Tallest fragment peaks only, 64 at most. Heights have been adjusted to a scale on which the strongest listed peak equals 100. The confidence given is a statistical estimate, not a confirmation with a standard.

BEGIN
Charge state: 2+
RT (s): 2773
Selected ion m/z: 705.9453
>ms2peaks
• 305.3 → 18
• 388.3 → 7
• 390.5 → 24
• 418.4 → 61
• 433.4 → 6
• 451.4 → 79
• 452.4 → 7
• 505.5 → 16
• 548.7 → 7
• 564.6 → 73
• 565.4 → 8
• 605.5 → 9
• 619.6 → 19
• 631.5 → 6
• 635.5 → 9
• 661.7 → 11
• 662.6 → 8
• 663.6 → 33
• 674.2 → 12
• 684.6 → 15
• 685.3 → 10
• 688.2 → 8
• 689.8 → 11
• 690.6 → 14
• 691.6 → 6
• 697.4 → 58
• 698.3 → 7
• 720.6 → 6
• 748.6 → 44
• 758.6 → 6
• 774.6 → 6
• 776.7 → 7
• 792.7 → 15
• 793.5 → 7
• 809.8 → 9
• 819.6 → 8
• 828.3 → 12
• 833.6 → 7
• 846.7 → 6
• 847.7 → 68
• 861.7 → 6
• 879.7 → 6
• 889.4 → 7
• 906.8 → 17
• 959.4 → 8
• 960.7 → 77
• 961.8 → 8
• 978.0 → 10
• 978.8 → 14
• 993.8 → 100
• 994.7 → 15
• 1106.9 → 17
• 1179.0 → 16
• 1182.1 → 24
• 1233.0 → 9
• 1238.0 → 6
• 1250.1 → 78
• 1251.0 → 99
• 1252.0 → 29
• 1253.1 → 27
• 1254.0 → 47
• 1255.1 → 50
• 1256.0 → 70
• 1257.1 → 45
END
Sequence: [TMTpro]-ISNEVLK[TMTpro] - 99%
Modifications: a TMTpro tag on the N-terminus and a TMTpro tag on K7; Elemental formula: C51[13C]14H113N11[15N]4O18; Error: +1.5 ppm; Bonds covered: 6 of 6; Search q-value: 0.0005; Protein's organism: Homo sapiens; Neutral mass: 1409.876 Da; Order not shown by the fragments: none
Marked peaks: a1 390.5, b1 418.4, y1-H2O 433.4, y1 451.4, y1 13C 452.4, b2 505.5, y2 564.6, y2 13C 565.4, b3 619.6, y3 663.6, p-H2O++ 697.4, a4 720.6, b4 748.6, y4-H2O 774.6, y4 792.7, a5 819.6, b5 847.7, y5 906.8, b6 960.7, b6 13C 961.8, y6 993.8, y6 13C 994.7

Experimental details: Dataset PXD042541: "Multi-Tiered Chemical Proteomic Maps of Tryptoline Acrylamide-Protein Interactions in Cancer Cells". In terms of species, the sample is from Homo sapiens. Conditions of this sample: strain: Ramos; material: cells. Digestion of the proteins employed trypsin. Fragmentation: CID. MS2 resolution: low (0.5 m/z tolerance).